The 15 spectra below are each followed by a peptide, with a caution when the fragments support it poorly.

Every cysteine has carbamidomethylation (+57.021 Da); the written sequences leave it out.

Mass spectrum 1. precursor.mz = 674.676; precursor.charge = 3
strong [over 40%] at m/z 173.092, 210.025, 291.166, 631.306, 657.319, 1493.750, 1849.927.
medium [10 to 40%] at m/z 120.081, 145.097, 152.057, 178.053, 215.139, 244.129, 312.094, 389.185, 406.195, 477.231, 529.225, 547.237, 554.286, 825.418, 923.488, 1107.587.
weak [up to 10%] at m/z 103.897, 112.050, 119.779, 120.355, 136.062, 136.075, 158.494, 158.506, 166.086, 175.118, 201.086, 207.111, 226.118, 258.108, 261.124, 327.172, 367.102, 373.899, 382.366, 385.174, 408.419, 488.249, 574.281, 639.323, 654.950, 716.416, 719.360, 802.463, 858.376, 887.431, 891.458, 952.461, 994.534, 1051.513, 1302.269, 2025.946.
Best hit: TAAEGVGEAELASDAAYLKR (confidence 0.90)
Formula: C86H140N24O32 | Calculated monoisotopic mass: 2021.0065 Da | Backbone bonds with an ion: 7 of 19 | Protein match: Ribonuclease G (rng, P0A9J2) | Organism: Escherichia coli
Fragment annotation: y14 = 1493.75; y18 = 1849.93; b2 = 173.09; a2 = 145.10; y16^2+ = 825.42; y8 = 923.49; b3 = 244.13; int AEG = 258.11; Y immonium = 136.08; y19-NH3^2+ = 952.46; b3-H2O = 226.12; y1 = 175.12; y9 = 994.53

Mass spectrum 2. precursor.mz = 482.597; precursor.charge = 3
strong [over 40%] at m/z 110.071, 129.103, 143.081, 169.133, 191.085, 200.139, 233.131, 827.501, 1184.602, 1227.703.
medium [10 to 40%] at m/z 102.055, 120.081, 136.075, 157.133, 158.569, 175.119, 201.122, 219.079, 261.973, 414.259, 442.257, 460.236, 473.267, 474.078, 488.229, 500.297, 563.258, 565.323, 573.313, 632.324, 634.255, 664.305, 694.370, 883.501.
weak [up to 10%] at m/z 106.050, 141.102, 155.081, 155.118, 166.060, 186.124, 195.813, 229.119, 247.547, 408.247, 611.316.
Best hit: SMVETAPSKIQVR (confidence 0.90)
Formula: C61H108N18O20S | Calculated monoisotopic mass: 1444.7708 Da | Backbone bonds with an ion: 4 of 12 | Protein match: Phosphate import ATP-binding protein PstB (pstB, P0AAH2) | Organism: Escherichia coli
Fragment annotation: y11 = 1227.70; a2 = 191.09; y7 = 827.50; y7^2+ = 414.26; y9^2+ = 500.30; b2 = 219.08; y1 = 175.12; E immonium = 102.06

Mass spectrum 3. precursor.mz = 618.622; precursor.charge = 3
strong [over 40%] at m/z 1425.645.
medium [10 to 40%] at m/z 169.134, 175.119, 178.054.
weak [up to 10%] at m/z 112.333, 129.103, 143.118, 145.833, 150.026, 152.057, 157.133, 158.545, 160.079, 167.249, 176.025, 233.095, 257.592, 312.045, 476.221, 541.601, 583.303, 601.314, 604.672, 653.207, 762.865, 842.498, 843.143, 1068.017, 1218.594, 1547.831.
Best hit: MTPVPDCGEKTYVGSGR (confidence 0.90)
Formula: C77H124N22O27S2 | Calculated monoisotopic mass: 1852.8448 Da | Backbone bonds with an ion: 4 of 16 | Protein match: Uncharacterized oxidoreductase YghA (yghA, P0AG85) | Organism: Escherichia coli
Fragment annotation: y13 = 1425.65; y1 = 175.12; y14^2+ = 762.87; b2 = 233.10

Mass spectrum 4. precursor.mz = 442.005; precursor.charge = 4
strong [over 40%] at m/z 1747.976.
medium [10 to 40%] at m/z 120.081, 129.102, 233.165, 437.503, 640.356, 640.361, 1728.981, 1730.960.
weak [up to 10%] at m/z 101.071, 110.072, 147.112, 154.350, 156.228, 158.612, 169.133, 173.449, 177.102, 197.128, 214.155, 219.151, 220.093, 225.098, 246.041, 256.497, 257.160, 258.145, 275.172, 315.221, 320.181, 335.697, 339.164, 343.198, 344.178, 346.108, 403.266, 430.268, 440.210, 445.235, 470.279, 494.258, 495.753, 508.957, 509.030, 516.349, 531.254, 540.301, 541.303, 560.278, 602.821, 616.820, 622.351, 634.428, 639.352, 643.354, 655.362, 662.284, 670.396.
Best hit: QLDHGQKVTELLKQK (confidence 0.99)
Formula: C77H133N23O24 | Calculated monoisotopic mass: 1763.9894 Da | Backbone bonds with an ion: 7 of 14 | Protein match: ATP synthase subunit alpha (atpA, P0ABB2) | Organism: Escherichia coli
Fragment annotation: y1-H2O = 129.10; precursor-H2O^4+ = 437.50; y3 = 403.27; y1 = 147.11; y12^3+ = 470.28; b10-NH3^2+ = 560.28; H immonium = 110.07; y2 = 275.17; b11-NH3^2+ = 616.82; y5^2+ = 315.22; b9-NH3^2+ = 495.75; y2-NH3 = 258.15; y7^2+ = 430.27; b6-NH3 = 662.28; y2-H2O = 257.16; a1 = 101.07; y4 = 516.35; a2 = 214.16; b14^3+ = 540.30; b3-H2O = 339.16

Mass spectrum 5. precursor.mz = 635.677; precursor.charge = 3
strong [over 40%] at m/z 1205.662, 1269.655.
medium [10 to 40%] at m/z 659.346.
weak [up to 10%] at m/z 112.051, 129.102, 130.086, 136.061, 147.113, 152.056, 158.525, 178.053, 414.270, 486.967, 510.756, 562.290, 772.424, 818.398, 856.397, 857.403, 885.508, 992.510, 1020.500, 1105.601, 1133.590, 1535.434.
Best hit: DKRTENLYILPASQTR (confidence 0.90)
Formula: C82H137N25O27 | Calculated monoisotopic mass: 1904.0116 Da | Backbone bonds with an ion: 4 of 15 | Protein match: Septum site-determining protein MinD (minD, P0AEZ5) | Organism: Escherichia coli
Fragment annotation: y6 = 659.35; b9 = 1133.59; y7 = 772.42; a8 = 992.51; b8 = 1020.50; b8^2+ = 510.76; y5 = 562.29; y8 = 885.51

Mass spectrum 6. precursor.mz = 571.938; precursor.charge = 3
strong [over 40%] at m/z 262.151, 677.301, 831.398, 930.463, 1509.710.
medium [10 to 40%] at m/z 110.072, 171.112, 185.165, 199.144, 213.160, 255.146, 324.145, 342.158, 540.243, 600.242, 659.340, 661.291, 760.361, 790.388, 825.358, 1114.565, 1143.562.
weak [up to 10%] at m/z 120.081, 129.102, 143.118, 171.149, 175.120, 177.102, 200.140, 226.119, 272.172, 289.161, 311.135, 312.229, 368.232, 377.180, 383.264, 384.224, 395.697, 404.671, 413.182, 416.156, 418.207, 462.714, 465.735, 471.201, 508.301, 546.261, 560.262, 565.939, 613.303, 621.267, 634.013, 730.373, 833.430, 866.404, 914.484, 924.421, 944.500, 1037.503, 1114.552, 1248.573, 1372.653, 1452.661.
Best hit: GFHEEPQVLHYDSR (confidence 0.99)
Formula: C76H108N22O24 | Calculated monoisotopic mass: 1712.7907 Da | Backbone bonds with an ion: 11 of 13 | Protein match: Methionine aminopeptidase (map, P0AE20) | Organism: Escherichia coli
Fragment annotation: y12 = 1509.71; y5 = 677.30; y2 = 262.15; H immonium = 110.07; int VL = 213.16; int VL-CO = 185.17; y9 = 1114.57; y4 = 540.24; y6 = 790.39; b3-H2O = 324.15; b3 = 342.16; b5 = 600.24; b7 = 825.36; a2 = 177.10; b4 = 471.20; b8 = 924.42; y11 = 1372.65; F immonium = 120.08; y1 = 175.12; b9 = 1037.50; b12 = 1452.66; y10-H2O^2+ = 613.30; y6^2+ = 395.70; y3 = 377.18; int PQ = 226.12; b8^2+ = 462.71; b7^2+ = 413.18; b7-NH3^2+ = 404.67; int HYD = 416.16; precursor-H2O^3+ = 565.94

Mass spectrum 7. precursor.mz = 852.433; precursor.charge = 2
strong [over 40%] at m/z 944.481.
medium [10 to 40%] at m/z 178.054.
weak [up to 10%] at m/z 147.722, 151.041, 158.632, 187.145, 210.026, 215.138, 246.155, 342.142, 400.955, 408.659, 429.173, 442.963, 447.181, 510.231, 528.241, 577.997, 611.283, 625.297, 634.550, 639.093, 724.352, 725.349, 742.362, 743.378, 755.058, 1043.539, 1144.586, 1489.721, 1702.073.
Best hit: TISGSNTVPSTQVADAR (confidence 0.90)
Formula: C69H118N22O28 | Calculated monoisotopic mass: 1702.8486 Da | Backbone bonds with an ion: 5 of 16 | Protein match: Flagellar L-ring protein (flgH, P0A6S1) | Organism: Escherichia coli
Fragment annotation: b10 = 944.48; a2 = 187.15; y2 = 246.16; y10 = 1043.54; y11 = 1144.59; y15 = 1489.72; b2 = 215.14; b8-H2O = 742.36; y7-NH3 = 743.38

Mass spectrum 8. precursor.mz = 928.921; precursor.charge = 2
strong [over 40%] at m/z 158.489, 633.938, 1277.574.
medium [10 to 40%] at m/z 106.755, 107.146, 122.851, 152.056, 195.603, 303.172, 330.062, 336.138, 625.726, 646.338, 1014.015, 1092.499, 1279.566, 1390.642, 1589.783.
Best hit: FGMMLGQGMDVQSAQEK (confidence 0.90)
Formula: C77H125N21O26S3 | Calculated monoisotopic mass: 1855.8267 Da | Backbone bonds with an ion: 4 of 16 | Protein match: Glycerol-3-phosphate dehydrogenase [NAD(P)+] (gpsA, P0A6S9) | Organism: Escherichia coli
Fragment annotation: y12 = 1277.57; b3 = 336.14; y10 = 1092.50; y13 = 1390.64

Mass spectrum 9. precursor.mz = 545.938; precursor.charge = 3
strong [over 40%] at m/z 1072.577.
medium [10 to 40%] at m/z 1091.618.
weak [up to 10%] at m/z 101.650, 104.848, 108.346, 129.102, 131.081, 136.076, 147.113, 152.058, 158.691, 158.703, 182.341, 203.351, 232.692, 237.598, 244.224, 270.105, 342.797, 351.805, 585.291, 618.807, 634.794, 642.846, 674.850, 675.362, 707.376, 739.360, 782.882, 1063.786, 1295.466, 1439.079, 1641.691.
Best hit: ASELQRM[Oxidation]ETDLQAK (confidence 0.90)
Formula: C66H114N20O26S | Calculated monoisotopic mass: 1634.7934 Da | Backbone bonds with an ion: 5 of 13 | Protein match: Chaperone protein Skp (skp, P0AEU9) | Organism: Escherichia coli
Fragment annotation: y1-H2O = 129.10; y11^2+ = 674.85; y12^2+ = 739.36; y1 = 147.11; y11-CH4SO^2+ = 642.85; y6 = 675.36; y13^2+ = 782.88; a2 = 131.08; b3-H2O = 270.11

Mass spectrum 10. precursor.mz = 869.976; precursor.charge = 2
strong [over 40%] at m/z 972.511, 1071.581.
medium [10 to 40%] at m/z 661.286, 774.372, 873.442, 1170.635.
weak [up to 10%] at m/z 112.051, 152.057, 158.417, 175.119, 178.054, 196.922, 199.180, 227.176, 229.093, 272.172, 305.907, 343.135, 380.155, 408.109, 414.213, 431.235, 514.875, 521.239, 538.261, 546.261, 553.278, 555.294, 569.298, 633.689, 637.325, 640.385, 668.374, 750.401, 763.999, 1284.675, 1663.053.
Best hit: ILNNNVVVVIDDQQR (confidence 0.99)
Formula: C74H127N23O25 | Calculated monoisotopic mass: 1737.9373 Da | Backbone bonds with an ion: 11 of 14 | Protein match: Cryptic beta-glucoside bgl operon antiterminator (bglG, P11989) | Organism: Escherichia coli
Fragment annotation: y9 = 1071.58; y8 = 972.51; y7 = 873.44; y6 = 774.37; y10 = 1170.64; y5 = 661.29; y11 = 1284.68; b6 = 668.37; y3 = 431.24; y3-NH3 = 414.21; b2 = 227.18; int NNN = 343.14; y1 = 175.12; b5 = 569.30; y4 = 546.26; b7-NH3 = 750.40; int NN = 229.09; a2 = 199.18

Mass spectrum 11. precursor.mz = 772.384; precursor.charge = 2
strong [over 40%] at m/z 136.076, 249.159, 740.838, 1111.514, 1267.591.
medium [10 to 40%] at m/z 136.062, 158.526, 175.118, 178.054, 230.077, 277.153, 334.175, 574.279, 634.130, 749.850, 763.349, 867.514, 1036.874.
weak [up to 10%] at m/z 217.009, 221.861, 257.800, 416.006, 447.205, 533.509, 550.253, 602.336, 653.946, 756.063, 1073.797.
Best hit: YIGVSNETAFGVMR (confidence 0.90)
Formula: C68H106N18O21S | Calculated monoisotopic mass: 1542.7501 Da | Backbone bonds with an ion: 5 of 13 | Protein match: Protein tas (tas, P0A9T4) | Organism: Escherichia coli
Fragment annotation: y10 = 1111.51; a2 = 249.16; y12 = 1267.59; Y immonium = 136.08; b3 = 334.18; b2 = 277.15; b7 = 763.35; y1 = 175.12; y8-NH3^2+ = 447.21

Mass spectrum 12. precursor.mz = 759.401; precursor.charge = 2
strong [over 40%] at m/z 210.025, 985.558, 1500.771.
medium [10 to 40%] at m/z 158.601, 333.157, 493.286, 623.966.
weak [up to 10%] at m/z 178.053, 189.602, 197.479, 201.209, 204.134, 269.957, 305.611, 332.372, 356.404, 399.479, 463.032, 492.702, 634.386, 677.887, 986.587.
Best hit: QGFAEPSLKDAVAGK (confidence 0.60)
Fragment annotation: y10 = 985.56; y10^2+ = 493.29; b3 = 333.16; y2 = 204.13

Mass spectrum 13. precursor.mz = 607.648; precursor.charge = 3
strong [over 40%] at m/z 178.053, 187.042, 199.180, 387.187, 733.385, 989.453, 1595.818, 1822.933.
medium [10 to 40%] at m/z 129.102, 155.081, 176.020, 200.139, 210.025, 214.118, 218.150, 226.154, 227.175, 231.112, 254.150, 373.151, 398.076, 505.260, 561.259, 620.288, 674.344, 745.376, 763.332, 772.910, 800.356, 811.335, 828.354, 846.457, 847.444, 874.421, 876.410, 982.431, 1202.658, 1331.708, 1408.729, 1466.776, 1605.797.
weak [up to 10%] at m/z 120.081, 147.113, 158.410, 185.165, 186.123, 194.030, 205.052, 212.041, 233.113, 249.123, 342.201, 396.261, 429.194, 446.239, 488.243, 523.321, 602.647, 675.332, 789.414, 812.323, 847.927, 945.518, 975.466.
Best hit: M[Oxidation]AKEGETLVLLDGTEAK (confidence 0.90)
Formula: C77H133N19O29S | Calculated monoisotopic mass: 1819.9237 Da | Backbone bonds with an ion: 7 of 16 | Protein match: Phenylalanine--tRNA ligase beta subunit (pheT, Q8XE32) | Organism: Escherichia coli
Fragment annotation: y1-H2O = 129.10; y8 = 846.46; b2-CH4SO = 155.08; b8 = 876.41; y6 = 620.29; y2-H2O = 200.14; y2 = 218.15; b7 = 763.33; y5 = 505.26; y1 = 147.11; y9 = 945.52; b9^2+ = 488.24; b9 = 975.47

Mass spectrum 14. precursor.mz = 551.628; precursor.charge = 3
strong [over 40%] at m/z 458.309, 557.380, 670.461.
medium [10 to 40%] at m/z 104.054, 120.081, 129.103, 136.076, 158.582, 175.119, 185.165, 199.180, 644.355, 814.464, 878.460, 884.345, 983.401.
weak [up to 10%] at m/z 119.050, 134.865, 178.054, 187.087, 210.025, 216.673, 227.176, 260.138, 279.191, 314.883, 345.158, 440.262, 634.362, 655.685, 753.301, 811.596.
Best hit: YKDSGSDMVLVGLLR (confidence 0.90)
Formula: C72H121N19O23S | Calculated monoisotopic mass: 1651.8603 Da | Backbone bonds with an ion: 6 of 14 | Protein match: Hypoxanthine phosphoribosyltransferase (hpt, P0A9M2) | Organism: Escherichia coli
Fragment annotation: y4 = 458.31; y5 = 557.38; y6 = 670.46; b9 = 983.40; int LL-CO = 199.18; y1 = 175.12; b8 = 884.35; M immonium = 104.05; Y immonium = 136.08; b7 = 753.30; int LL = 227.18; y5^2+ = 279.19

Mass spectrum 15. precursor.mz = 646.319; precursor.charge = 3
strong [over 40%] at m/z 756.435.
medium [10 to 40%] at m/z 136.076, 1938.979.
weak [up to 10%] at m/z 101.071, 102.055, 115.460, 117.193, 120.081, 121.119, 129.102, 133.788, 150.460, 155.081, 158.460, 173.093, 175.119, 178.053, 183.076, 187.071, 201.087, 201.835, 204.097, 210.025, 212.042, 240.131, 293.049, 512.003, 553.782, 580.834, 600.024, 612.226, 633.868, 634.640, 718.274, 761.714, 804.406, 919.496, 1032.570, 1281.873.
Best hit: EAEGQDFQLYPGELGKR (confidence 0.90)
Formula: C85H129N23O29 | Calculated monoisotopic mass: 1935.9327 Da | Backbone bonds with an ion: 7 of 16 | Protein match: Probable Fe(2+)-trafficking protein (yggX, P0A8P4) | Organism: Escherichia coli
Fragment annotation: y7 = 756.44; Y immonium = 136.08; y8 = 919.50; F immonium = 120.08; a2 = 173.09; y14^2+ = 804.41; b2-H2O = 183.08; a1 = 102.06; int PG = 155.08; y9 = 1032.57; b2 = 201.09; Q immonium = 101.07; int EG = 187.07; y10^2+ = 580.83; b6-H2O = 612.23; y1 = 175.12

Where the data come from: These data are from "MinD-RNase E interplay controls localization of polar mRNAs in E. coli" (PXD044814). In terms of species, the sample is from Escherichia coli. The study asks which proteins localize E. coli mRNAs to the cell poles. Polar transcripts tagged with MS2 binding sites, or an untagged binding-site control, were expressed in a minicell-producing strain. Proteins bound to MS2-GFP were pulled down from purified minicells with anti-GFP and identified by LC-MS/MS. Protease used: trypsin. For these measurements the instrument was Q Exactive Plus. Fragments with a clear isotope pattern were recalculated as singly charged ions.